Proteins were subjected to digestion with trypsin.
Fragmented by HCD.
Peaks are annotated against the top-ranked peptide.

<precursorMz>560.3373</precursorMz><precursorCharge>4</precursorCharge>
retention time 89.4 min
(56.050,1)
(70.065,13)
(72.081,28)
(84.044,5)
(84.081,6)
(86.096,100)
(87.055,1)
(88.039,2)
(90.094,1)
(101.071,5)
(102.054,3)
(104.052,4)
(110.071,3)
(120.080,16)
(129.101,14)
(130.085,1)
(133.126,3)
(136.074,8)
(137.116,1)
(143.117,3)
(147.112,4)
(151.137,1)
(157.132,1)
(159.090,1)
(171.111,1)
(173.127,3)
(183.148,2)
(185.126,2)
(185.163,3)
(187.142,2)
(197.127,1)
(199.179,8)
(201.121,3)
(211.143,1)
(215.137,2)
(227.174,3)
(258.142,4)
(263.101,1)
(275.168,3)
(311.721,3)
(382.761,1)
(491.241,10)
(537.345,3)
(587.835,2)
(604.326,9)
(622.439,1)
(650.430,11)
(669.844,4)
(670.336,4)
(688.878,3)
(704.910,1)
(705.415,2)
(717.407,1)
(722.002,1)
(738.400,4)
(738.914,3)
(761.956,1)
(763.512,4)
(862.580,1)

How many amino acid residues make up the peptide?
20 residues in total.

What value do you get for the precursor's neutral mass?
2237.320 Da, which is the difference m/z − 1.00728 multiplied by 4.

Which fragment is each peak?
147.112 y1 | 275.168 y2 | 491.241 y4 | 604.326 y5 | 717.407 y6 | 587.835 y10^2 | 688.878 y12^2 | 738.400 y13^2 | 537.345 b5 | 650.430 b6 | 763.512 b7 | 862.580 b8 | 704.910 b13^2 | 129.101 y1-H2O | 130.085 y1-NH3 | 258.142 y2-NH3 | 622.439 a6 | 143.117 int. LG-CO | 171.111 int. LG | 173.127 int. SL-CO | 183.148 int. PL-CO | 199.179 int. LL-CO | 201.121 int. SL | 211.143 int. PL | 227.174 int. LL | 70.065 imm(P) | 72.081 imm(V) | 84.044 imm(E-H2O) | 84.081 imm(K-NH3) | 86.096 imm(L/I) | 101.071 imm(Q) | 102.054 imm(E) | 104.052 imm(M)

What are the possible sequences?
LRPLGLLVAMKESLLLSEQK
Certainty: 99%

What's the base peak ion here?
Peak m/z 86.096 -> imm(L/I): the immonium ion of leucine or isoleucine.

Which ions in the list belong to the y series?
y1, y2, y4, y5, y6, y10, y12 and y13.